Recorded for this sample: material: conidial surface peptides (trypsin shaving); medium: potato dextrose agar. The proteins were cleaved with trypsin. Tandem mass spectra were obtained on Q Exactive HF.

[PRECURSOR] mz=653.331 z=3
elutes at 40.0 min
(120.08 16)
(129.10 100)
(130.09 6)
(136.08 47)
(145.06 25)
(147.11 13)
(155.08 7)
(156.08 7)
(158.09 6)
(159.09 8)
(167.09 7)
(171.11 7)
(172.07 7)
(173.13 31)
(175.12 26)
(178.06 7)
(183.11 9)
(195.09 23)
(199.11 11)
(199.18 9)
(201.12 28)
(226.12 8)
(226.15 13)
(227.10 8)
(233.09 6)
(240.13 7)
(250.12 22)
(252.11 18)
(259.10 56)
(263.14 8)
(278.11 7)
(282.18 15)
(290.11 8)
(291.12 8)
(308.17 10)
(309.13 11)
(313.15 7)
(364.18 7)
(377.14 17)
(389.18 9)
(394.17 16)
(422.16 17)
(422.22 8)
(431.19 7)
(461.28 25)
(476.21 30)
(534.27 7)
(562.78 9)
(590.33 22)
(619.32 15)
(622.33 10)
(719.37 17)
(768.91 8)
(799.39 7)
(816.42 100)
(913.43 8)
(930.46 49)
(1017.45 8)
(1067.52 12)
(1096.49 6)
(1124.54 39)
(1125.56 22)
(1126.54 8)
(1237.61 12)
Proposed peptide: SGNYVTVIGHNPEEGKTR
Probability correct: 99%
PTMs: none | Molecular formula: C83H132N26O29 | Calculated mass: 1956.9654 Da | Backbone bonds with an ion: 12 of 17 | Observed mass: 1956.971 Da | Termini: one end was not made by the enzyme
Ions assigned:
(120.08 16) ?
(129.10 100) ?
(130.09 6) ?
(136.08 47) Y immonium
(145.06 25) b2
(147.11 13) ?
(155.08 7) ?
(156.08 7) ?
(158.09 6) y1-17
(159.09 8) ?
(167.09 7) GH-28 internal
(171.11 7) IG internal
(172.07 7) GN internal
(173.13 31) VT-28 internal
(175.12 26) y1
(178.06 7) ?
(183.11 9) VT-18 internal
(195.09 23) GH internal
(199.11 11) PE-28 internal
(199.18 9) ?
(201.12 28) VT internal
(226.12 8) ?
(226.15 13) ?
(227.10 8) PE internal
(233.09 6) ?
(240.13 7) ?
(250.12 22) NY-28 internal
(252.11 18) HN internal
(259.10 56) b3
(263.14 8) YV internal
(278.11 7) NY internal
(282.18 15) ?
(290.11 8) ?
(291.12 8) ?
(308.17 10) IGH internal
(309.13 11) GHN internal
(313.15 7) ?
(364.18 7) YVT internal
(377.14 17) ?
(389.18 9) ?
(394.17 16) a4
(422.16 17) b4
(422.22 8) ?
(431.19 7) ?
(461.28 25) y4
(476.21 30) ?
(534.27 7) y9^2+
(562.78 9) y10^2+
(590.33 22) y5
(619.32 15) y11^2+
(622.33 10) ?
(719.37 17) y6
(768.91 8) y14^2+
(799.39 7) y7-17
(816.42 100) y7
(913.43 8) y8-17
(930.46 49) y8
(1017.45 8) ?
(1067.52 12) y9
(1096.49 6) ?
(1124.54 39) y10
(1125.56 22) ?
(1126.54 8) ?
(1237.61 12) y11